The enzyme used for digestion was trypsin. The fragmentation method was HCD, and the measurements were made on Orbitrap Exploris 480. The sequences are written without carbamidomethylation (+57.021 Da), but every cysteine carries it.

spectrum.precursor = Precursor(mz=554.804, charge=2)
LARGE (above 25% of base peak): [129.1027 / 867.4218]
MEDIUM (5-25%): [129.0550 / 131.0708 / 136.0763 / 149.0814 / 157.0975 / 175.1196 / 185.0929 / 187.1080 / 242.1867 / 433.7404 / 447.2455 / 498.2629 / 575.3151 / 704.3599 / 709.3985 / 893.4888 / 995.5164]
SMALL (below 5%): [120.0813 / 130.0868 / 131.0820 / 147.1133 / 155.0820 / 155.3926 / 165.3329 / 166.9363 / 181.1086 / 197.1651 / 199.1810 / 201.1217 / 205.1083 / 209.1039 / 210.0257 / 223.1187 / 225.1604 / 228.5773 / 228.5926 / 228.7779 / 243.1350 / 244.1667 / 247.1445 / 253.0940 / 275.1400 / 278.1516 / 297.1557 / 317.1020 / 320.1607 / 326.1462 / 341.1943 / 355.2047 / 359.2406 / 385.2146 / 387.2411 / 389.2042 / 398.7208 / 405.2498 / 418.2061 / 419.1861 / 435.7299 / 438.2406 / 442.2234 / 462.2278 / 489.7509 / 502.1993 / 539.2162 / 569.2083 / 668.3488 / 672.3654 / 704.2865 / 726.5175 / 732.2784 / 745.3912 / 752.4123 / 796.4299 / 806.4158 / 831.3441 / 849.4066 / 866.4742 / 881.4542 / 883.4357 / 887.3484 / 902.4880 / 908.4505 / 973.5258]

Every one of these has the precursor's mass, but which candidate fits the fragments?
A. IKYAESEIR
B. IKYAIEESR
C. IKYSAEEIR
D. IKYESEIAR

The answer is D, IKYESEIAR. The matched b and y ions number 7 for A, 7 for B, 7 for C and 9 for D.

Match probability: 98%
Identified fragments:
* 175.1196 = y1
* 359.2406 = y3
* 575.3151 = y5
* 704.3599 = y6
* 867.4218 = y7
* 995.5164 = y8
* 498.2629 = y8(2+)
* 242.1867 = b2
* 405.2498 = b3
* 849.4066 = y7-H2O
* 489.7509 = y8-NH3(2+)
* 225.1604 = b2-NH3
* 387.2411 = b3-H2O
* 136.0763 = Imm-Y